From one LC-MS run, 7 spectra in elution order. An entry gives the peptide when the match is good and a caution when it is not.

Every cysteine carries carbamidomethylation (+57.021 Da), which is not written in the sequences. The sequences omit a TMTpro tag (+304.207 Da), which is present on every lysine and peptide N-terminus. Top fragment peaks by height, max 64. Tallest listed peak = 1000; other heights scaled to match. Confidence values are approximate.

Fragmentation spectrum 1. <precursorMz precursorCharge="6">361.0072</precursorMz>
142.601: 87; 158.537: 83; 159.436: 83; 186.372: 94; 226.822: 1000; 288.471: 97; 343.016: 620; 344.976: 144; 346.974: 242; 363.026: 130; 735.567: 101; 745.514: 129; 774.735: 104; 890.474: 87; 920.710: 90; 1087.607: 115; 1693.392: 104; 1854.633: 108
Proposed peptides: not identified
Precursor neutral mass: 2160.000 Da

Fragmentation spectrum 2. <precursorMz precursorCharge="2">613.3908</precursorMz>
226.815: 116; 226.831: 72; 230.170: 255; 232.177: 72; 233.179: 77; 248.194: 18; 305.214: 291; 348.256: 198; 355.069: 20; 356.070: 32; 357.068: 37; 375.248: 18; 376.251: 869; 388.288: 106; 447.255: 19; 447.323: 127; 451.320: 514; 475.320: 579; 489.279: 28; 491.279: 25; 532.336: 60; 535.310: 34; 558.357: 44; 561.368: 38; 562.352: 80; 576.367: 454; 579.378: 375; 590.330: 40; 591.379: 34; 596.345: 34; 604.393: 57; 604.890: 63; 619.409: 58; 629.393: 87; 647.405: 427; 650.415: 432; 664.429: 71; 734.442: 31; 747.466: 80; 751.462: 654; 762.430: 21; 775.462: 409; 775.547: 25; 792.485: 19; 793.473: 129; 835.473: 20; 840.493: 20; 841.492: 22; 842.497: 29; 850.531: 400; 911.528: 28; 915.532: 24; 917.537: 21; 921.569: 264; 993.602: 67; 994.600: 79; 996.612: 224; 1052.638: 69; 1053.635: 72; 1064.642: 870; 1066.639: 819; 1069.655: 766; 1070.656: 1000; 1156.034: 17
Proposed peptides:
1. AVTAAGK | medium
Precursor neutral mass: 1224.767 Da
Assigned peaks: 451.32 is y1, 579.38 is y3, 650.42 is y4, 751.46 is y5, 850.53 is y6, 376.25 is b1, 475.32 is b2, 576.37 is b3, 647.41 is b4, 775.46 is b6, 561.37 is y3-H2O, 562.35 is y3-NH3, 734.44 is y5-NH3, 558.36 is b3-H2O, 629.39 is b4-H2O, 348.26 is a1, 447.32 is a2, 619.41 is a4, 747.47 is a6, 305.21 is cleaved tag

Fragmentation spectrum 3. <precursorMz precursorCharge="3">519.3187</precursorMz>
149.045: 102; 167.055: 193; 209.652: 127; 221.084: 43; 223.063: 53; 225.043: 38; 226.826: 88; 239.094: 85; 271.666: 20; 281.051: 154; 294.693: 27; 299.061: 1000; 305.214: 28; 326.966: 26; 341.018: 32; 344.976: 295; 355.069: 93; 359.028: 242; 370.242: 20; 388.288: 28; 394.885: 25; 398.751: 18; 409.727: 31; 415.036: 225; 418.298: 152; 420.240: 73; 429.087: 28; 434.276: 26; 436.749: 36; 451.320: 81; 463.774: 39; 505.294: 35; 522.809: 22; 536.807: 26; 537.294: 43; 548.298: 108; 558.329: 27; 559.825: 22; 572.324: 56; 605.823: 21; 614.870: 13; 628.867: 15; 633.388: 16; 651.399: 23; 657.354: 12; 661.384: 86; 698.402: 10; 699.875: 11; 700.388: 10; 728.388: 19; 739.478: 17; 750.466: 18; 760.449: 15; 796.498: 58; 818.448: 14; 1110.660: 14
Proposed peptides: unassigned
Precursor neutral mass: 1554.934 Da

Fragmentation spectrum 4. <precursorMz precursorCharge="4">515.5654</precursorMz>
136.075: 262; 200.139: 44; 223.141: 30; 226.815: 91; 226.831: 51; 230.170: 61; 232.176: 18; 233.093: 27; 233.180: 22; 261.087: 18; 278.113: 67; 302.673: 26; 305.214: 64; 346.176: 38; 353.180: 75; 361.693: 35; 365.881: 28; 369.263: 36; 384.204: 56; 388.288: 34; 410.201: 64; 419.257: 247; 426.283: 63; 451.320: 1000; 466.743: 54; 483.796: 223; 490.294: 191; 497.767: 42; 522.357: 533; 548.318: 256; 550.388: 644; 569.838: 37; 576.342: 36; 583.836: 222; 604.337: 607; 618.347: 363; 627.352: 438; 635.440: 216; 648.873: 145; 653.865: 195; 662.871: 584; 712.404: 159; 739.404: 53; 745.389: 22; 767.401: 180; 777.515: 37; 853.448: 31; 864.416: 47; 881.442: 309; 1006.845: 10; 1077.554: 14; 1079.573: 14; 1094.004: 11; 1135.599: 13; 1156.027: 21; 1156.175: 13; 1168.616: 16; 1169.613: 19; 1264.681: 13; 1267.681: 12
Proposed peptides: no confident match
Precursor neutral mass: 2058.232 Da

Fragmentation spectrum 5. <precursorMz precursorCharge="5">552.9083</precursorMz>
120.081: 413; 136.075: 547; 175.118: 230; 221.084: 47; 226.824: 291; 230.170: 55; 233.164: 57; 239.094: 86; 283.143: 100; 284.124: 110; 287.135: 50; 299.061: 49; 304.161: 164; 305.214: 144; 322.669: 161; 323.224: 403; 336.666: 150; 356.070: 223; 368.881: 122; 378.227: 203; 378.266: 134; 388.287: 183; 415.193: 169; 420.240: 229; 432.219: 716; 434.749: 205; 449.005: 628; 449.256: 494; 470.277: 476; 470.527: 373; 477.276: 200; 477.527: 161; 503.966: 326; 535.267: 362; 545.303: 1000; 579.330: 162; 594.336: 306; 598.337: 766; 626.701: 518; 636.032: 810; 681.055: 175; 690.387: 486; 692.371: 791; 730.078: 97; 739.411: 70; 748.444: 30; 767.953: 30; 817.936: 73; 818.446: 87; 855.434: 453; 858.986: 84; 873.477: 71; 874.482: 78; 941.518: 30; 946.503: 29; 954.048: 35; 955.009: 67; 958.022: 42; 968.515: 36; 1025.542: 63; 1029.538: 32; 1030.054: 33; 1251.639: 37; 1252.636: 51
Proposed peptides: no peptide assigned
Precursor neutral mass: 2759.505 Da

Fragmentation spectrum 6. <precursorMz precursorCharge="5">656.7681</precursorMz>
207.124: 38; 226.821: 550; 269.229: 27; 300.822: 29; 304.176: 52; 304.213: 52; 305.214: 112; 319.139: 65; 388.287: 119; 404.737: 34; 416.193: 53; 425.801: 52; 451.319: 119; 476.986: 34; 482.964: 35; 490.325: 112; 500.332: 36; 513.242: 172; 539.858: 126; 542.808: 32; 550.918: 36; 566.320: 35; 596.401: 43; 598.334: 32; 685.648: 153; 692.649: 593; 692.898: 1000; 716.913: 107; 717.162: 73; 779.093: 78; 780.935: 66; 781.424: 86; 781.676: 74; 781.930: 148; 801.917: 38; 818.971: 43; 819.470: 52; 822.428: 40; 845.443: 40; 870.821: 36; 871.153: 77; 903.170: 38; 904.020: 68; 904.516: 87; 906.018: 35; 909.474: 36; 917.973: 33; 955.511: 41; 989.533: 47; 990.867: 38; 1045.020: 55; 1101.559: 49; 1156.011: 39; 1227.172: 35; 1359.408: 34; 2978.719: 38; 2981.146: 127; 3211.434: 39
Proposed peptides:
1. LKEVLGSEGDEIRGNEKPPHY | fairly high
Molecular formula: C127[13C]21H238N32[15N]6O44
Source protein: SlyX protein homolog (slyX, Q6ML81)
Organism: Bdellovibrio bacteriovorus
Precursor neutral mass: 3278.804 Da
Assigned peaks: 319.14 is y2, 416.19 is y3, 513.24 is y4, 1045.02 is y16++, 1101.56 is y17++, 425.80 is b2++, 490.33 is b3++, 539.86 is b4++, 596.40 is b5++, 818.97 is b10++, 779.09 is b16+++, 305.21 is cleaved tag, 819.47 is b10++ 13C

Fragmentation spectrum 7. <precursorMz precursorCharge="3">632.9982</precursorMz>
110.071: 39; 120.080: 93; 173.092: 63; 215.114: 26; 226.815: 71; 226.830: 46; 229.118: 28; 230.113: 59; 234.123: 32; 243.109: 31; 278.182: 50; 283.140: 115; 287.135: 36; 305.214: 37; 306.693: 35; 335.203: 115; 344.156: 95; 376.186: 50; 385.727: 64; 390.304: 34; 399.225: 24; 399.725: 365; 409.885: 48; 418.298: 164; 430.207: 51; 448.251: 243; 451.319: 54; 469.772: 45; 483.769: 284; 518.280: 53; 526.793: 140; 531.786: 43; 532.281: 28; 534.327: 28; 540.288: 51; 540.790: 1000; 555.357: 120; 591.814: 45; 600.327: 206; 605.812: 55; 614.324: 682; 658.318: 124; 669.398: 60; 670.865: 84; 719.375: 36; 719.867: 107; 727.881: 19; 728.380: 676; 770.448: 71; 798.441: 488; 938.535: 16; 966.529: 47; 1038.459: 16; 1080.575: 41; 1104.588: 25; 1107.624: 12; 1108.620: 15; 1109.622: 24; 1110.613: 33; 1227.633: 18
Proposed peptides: no confident match
Precursor neutral mass: 1895.973 Da

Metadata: The sample was prepared from Bdellovibrio bacteriovorus HD100. Conditions of this sample: strain: HD100 and K-12 MG1655; material: cell pellet; genotype: wild type; medium: Ca/HEPES buffer. The peptides come from proteins digested with trypsin. MS/MS acquired on Orbitrap Fusion Lumos.